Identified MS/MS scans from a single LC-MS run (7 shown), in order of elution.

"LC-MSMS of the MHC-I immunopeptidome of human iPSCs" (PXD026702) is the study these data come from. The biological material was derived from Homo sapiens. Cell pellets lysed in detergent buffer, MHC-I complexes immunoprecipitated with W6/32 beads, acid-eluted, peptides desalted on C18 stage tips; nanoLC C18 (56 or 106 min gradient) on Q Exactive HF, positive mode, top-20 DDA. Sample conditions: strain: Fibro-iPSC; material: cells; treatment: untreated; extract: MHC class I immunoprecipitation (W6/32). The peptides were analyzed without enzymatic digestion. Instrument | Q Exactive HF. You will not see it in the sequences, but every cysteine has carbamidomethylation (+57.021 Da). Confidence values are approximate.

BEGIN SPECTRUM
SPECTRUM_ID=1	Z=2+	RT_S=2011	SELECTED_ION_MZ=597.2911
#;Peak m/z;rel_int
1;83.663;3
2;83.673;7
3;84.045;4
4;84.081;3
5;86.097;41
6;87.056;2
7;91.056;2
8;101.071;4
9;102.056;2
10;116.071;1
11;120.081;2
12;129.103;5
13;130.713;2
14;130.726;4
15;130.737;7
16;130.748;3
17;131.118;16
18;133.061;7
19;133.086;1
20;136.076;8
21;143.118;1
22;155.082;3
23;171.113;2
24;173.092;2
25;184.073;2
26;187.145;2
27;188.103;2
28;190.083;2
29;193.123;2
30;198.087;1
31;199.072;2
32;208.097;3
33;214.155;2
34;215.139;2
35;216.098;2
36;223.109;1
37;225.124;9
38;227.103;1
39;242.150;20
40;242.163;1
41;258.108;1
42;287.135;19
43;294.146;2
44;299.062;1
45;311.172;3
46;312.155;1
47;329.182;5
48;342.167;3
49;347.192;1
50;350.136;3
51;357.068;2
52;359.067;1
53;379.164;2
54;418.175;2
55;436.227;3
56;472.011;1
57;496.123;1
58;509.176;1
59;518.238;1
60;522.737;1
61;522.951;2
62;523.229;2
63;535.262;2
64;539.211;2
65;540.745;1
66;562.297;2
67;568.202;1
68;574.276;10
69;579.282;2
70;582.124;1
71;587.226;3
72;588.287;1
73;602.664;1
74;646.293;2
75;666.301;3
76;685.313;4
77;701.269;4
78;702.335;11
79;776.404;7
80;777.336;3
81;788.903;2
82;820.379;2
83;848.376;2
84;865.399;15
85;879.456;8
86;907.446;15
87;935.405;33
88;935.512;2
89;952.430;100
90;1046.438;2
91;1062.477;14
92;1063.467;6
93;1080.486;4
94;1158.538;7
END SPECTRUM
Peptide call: IQSYQRMPGN
Match confidence: 99%
Explained intensity: 72% | Bond coverage: 9 of 9 | Residues the ladder does not order: none
Annotation:
84.045	immonium Q-17
86.097	immonium L/I
87.056	immonium N
101.071	immonium Q
133.061	y(1)
136.076	immonium Y
155.082	int PG
188.103	int QS-28
190.083	y(2)
198.087	int QS-18
214.155	a(2)
216.098	int QS
225.124	b(2)-17
242.150	b(2)
287.135	y(3)
311.172	b(3)-18
312.155	b(3)-17
329.182	b(3)
379.164	int QSY
418.175	y(4)
535.262	int SYQR
540.745	y(9)^2+
574.276	y(5)
588.287	prec-18^2+
685.313	y(6)-17
702.335	y(6)
776.404	b(6)
848.376	y(7)-17
865.399	y(7)
879.456	a(7)
907.446	b(7)
935.405	y(8)-17
952.430	y(8)
1062.477	y(9)-18
1063.467	y(9)-17
1080.486	y(9)

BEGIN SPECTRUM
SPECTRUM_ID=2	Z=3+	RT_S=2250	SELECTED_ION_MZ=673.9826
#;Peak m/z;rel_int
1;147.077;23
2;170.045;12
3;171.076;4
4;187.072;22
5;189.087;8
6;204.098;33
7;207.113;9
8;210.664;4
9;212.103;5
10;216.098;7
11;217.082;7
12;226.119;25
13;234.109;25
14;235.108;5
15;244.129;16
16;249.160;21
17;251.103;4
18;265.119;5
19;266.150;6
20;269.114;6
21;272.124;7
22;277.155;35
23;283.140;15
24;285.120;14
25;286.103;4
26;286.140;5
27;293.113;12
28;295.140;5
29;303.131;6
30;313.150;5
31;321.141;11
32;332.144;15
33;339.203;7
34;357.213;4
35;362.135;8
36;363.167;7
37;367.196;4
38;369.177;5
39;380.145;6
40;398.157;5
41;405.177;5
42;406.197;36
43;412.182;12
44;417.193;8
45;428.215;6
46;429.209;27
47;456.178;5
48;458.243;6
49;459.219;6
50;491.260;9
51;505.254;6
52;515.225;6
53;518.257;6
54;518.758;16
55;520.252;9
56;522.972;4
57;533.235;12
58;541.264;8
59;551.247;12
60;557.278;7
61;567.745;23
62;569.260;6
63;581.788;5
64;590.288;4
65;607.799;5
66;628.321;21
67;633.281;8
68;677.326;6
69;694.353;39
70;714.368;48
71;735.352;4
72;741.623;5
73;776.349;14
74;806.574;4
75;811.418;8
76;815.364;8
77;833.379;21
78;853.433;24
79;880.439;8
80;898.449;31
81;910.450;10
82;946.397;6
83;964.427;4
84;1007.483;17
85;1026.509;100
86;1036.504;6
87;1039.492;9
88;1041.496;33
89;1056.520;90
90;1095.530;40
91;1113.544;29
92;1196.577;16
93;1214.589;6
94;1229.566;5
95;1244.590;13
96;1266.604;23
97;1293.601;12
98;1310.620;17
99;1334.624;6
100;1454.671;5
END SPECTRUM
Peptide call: YAQTSPQGMPQHPPAPQGQ
Match confidence: 99%
Explained intensity: 31% | Bond coverage: 10 of 18 | Residues the ladder does not order: Y1-A2, T4-S5, P6-Q7, P10-H12, P13-A15, P16-Q17
Annotation:
147.077	y(1)
187.072	y(2)-17
204.098	y(2)
207.113	a(2)
235.108	b(2)
266.150	int PPA
283.140	int PQG
286.140	int TSP
295.140	int SPQ-18
313.150	int SPQ
363.167	b(3)
412.182	y(4)-17
429.209	y(4)
491.260	int PPAPQ
520.252	y(10)-17^2+
533.235	b(5)-18
551.247	b(5)
628.321	int PQHPPA
677.326	y(7)-17
694.353	y(7)
735.352	y(14)^2+
815.364	b(8)-18
833.379	b(8)
964.427	b(9)
1039.492	y(10)-17
1056.520	y(10)
1244.590	y(12)

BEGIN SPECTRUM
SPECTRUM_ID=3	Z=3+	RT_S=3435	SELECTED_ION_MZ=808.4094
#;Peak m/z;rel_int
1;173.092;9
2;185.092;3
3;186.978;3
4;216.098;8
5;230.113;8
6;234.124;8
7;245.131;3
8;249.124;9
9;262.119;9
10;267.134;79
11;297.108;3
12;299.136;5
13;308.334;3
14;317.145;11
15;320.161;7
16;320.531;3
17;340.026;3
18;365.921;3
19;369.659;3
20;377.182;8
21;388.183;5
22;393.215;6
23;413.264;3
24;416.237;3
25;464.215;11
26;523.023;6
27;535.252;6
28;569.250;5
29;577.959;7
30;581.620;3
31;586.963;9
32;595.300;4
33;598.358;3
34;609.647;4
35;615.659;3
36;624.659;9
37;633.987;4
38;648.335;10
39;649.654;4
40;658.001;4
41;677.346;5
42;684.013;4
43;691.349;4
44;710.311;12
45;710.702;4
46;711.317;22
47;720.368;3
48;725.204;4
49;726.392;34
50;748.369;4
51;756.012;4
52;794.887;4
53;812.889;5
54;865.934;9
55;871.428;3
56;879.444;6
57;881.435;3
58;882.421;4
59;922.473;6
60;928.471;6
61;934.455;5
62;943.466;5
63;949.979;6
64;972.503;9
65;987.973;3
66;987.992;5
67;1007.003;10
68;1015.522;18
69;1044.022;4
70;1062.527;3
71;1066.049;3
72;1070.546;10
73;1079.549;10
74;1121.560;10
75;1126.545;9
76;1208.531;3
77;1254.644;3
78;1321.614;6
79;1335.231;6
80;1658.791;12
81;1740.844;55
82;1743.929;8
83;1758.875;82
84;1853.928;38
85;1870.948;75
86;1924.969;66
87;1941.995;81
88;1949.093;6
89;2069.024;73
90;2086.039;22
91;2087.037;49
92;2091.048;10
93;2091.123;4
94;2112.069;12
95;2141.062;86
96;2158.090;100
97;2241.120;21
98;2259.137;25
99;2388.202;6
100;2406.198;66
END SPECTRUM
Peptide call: QKRTPDFHDKYGNAVLASGATF
Match confidence: 90%
Explained intensity: 48% | Bond coverage: 8 of 21 | Residues the ladder does not order: Q1-R3, T4-D6, F7-A14, S18-G19, T21-F22
Annotation:
173.092	int AT
216.098	int ASG
230.113	int GAT
249.124	y(2)-18
267.134	y(2)
317.145	int SGAT
320.161	y(3)-18
377.182	y(4)-18
413.264	b(3)
464.215	y(5)-18
535.252	y(6)-18
648.335	y(7)-18
726.392	b(6)
879.444	b(15)^2+
1070.546	b(20)-17^2+
1658.791	b(14)
1740.844	b(15)-17
1853.928	b(16)-17
1870.948	b(16)
1924.969	b(17)-17
1941.995	b(17)
2069.024	b(19)-17
2086.039	b(19)
2087.037	b(19) M+1
2241.120	b(21)-17

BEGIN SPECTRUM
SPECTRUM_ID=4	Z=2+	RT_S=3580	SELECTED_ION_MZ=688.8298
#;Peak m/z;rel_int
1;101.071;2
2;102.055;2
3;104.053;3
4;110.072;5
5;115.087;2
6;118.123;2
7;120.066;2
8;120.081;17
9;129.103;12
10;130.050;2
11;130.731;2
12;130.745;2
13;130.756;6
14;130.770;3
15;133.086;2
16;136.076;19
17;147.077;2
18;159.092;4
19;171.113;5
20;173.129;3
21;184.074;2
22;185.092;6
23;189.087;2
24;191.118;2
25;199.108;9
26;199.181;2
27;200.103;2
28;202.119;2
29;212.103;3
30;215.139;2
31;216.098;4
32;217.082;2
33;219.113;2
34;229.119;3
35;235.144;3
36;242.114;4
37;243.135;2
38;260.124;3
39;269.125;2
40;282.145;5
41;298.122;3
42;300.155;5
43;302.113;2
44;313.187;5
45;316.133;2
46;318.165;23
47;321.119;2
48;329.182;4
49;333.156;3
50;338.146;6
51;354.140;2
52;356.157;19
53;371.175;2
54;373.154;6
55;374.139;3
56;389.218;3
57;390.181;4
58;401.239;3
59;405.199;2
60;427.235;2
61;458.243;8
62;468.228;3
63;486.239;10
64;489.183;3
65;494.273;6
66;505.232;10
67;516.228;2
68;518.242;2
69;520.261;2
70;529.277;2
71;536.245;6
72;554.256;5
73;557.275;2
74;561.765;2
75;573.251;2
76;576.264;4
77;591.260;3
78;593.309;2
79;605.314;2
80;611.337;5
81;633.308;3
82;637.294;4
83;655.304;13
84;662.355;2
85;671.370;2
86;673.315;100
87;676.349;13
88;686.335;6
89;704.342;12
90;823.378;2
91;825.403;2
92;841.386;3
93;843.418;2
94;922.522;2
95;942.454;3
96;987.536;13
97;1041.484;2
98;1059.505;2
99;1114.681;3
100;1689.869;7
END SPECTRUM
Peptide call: FAPSMGLPGGGSPTT
Match confidence: 99%
Explained intensity: 50% | Bond coverage: 8 of 14 | Residues the ladder does not order: F1-A2, P3-M5, P13-T14
Annotation:
102.055	y(1)-18
104.053	immonium M
120.066	y(1)
120.081	immonium F
191.118	a(2)
212.103	int PGG
219.113	b(2)
242.114	int GSP
269.125	int PGGG
298.122	int PSM-18
300.155	y(3)-18
316.133	int PSM
318.165	y(3)
356.157	int PGGGS
373.154	int PSMG
405.199	y(4)
486.239	int PSMGL
516.228	b(5)-18
573.251	b(6)-18
576.264	y(7)
591.260	b(6)
655.304	y(8)-18
673.315	y(8)
676.349	a(7)
686.335	b(7)-18
704.342	b(7)
825.403	y(10)-18
843.418	y(10)
1041.484	b(12)-18
1059.505	b(12)

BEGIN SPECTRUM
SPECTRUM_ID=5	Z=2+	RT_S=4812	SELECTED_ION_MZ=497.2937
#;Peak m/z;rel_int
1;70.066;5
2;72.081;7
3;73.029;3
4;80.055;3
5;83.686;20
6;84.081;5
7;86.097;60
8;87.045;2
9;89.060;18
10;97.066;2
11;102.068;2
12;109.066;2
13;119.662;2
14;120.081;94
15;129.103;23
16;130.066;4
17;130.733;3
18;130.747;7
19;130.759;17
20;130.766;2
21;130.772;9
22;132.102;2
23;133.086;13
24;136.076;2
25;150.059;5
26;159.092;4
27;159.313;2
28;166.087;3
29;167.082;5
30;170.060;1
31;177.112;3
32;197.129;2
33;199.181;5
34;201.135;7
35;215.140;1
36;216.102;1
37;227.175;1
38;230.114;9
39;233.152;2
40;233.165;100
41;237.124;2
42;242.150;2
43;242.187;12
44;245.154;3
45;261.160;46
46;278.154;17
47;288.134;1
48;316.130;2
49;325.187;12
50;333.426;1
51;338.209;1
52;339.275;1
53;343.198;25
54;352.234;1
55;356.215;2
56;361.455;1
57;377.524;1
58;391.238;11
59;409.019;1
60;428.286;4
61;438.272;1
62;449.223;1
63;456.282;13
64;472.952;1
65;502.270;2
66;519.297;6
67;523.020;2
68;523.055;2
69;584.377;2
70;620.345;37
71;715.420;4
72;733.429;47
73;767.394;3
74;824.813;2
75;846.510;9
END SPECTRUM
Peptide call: FLITQLKM
Match confidence: 99%
Explained intensity: 71% | Bond coverage: 7 of 7 | Residues the ladder does not order: none
Annotation:
84.081	immonium K-17
86.097	immonium L/I
120.081	immonium F
150.059	y(1)
197.129	int IT-18
199.181	int LI-28
215.140	int IT
227.175	int LI
230.114	int TQ
233.165	a(2)
242.150	int QL
242.187	int LK
261.160	b(2)
278.154	y(2)
325.187	int ITQ-18
343.198	int ITQ
391.238	y(3)
456.282	int LITQ
502.270	y(4)-17
519.297	y(4)
620.345	y(5)
715.420	y(6)-18
733.429	y(6)
846.510	y(7)

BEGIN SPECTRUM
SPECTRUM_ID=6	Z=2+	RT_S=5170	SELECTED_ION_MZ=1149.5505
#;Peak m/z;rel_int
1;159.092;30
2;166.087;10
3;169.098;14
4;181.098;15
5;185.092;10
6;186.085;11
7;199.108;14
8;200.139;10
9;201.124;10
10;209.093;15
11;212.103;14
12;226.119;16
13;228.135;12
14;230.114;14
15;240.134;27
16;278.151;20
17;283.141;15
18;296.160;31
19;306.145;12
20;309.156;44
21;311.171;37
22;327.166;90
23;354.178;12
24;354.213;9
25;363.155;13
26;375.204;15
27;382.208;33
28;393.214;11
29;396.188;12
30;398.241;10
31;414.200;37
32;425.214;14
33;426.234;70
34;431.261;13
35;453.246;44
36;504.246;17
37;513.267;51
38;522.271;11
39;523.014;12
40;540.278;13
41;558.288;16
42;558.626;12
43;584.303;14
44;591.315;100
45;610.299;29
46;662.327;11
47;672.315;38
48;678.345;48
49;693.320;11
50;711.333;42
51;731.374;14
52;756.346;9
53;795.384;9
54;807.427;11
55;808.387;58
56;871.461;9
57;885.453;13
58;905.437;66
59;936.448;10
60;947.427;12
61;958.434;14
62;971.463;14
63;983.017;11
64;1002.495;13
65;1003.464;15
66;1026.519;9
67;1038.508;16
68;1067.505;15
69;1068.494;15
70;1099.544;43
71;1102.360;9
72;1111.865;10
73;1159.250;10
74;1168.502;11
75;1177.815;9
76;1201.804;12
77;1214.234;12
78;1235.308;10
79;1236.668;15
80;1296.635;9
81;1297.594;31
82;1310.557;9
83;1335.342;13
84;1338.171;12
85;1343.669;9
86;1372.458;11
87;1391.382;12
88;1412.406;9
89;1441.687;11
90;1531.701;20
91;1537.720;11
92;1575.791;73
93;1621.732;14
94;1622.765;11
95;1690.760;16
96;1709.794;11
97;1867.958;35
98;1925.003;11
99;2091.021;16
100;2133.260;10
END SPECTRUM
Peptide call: AAPAAASGPNQMSFTFASPTQVF
Match confidence: 98%
Explained intensity: 35% | Bond coverage: 10 of 22 | Residues the ladder does not order: A1-P3, G8-Q11, M12-A17, P19-T20, Q21-V22
Annotation:
166.087	y(1)
212.103	int AAS-18
230.114	int AAS
240.134	b(3)
306.145	int FAS
309.156	int PTQ-18
311.171	b(4)
327.166	int PTQ
354.213	a(5)
375.204	y(3)-18
382.208	b(5)
393.214	y(3)
414.200	int SPTQ
426.234	int PTQV
453.246	b(6)
522.271	b(7)-18
540.278	b(7)
591.315	y(5)
678.345	y(6)
731.374	y(7)-18
936.448	b(11)
1531.701	b(16)-18
1690.760	b(18)-17

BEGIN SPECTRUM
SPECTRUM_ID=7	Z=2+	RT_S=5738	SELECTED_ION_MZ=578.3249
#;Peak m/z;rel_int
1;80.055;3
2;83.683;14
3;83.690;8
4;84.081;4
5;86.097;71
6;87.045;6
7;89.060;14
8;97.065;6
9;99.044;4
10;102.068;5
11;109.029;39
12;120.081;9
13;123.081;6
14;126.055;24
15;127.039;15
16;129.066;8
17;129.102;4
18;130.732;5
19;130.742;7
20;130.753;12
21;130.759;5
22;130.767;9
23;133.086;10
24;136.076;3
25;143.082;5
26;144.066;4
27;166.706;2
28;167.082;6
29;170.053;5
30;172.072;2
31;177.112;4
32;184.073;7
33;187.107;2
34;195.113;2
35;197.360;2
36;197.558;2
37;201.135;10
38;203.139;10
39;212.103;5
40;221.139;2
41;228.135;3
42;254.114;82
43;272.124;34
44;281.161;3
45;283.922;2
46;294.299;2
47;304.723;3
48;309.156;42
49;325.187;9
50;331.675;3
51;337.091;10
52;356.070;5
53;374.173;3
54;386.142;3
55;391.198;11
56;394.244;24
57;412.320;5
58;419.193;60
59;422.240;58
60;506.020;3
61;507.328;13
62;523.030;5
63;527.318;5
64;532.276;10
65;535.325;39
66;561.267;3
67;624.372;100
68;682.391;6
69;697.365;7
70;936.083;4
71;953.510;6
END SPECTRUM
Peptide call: (+42.01)-TQFLPPNLLA
Match confidence: 99%
Explained intensity: 61% | Bond coverage: 6 of 9 | Residues the ladder does not order: P6-L8, L9-A10
Annotation:
86.097	immonium L/I
120.081	immonium F
144.066	b(1)
195.113	int PP
203.139	y(2)
212.103	int PN
228.135	int NL
254.114	b(2)-18
272.124	b(2)
309.156	int PPN
325.187	int PNL
391.198	a(3)
419.193	b(3)
422.240	int LPPN
527.318	y(5)
532.276	b(4)
535.325	int PPNLL
624.372	y(6)
953.510	b(8)